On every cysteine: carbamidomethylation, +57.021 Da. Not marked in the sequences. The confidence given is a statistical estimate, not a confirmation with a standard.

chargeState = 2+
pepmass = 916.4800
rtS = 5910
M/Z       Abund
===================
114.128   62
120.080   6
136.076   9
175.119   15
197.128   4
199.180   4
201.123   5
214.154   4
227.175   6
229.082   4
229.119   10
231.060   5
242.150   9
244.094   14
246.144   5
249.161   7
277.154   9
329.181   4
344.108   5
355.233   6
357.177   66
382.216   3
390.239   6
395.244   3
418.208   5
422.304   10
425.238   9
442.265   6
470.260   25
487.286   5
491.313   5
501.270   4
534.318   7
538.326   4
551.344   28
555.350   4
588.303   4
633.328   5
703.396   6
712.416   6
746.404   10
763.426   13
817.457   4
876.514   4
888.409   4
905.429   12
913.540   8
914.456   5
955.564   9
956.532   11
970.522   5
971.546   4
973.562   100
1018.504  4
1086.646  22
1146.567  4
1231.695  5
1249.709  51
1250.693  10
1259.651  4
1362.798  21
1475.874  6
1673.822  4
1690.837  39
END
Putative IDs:
- (+28.03)-LGPNYLQIPVNCPYR | 0.40
- anything else | 0.60
Observed mass: 1830.945 Da
Assignments: 114.128 = a_1 | 136.076 = imm. Y | 175.119 = y_1 | 355.233 = int LQI | 418.208 = y_3-NH3 | 888.409 = y_7-NH3 | 905.429 = y_7 | 1018.504 = y_8 | 1146.567 = y_9 | 1259.651 = y_10 | 1673.822 = y_14-NH3 | 1690.837 = y_14

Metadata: In terms of species, the sample is from Mus musculus. The study asks which neuronal proteins are proteolytically processed during glutamate-induced excitotoxicity, using N-terminomics (TAILS) on cultured mouse cortical neurons. Untreated neurons and neurons treated with 100 µM glutamate, with or without 20 µM calpeptin, for 30 or 240 min were differentially dimethyl-labelled and combined 1:1, in three biological replicates. These runs appear to be fractions of a calpeptin plus glutamate, 240 min, replicate 3 mix. Recorded for this sample: strain: C57BL/6; material: primary cortical neurons (embryonic, 7 days in vitro); medium: neurobasal medium with B27; extract: N-terminal peptide enrichment (TAILS); fraction: fraction 2. Peptides were generated by digestion with trypsin. Data were collected with HCD fragmentation on LTQ Orbitrap.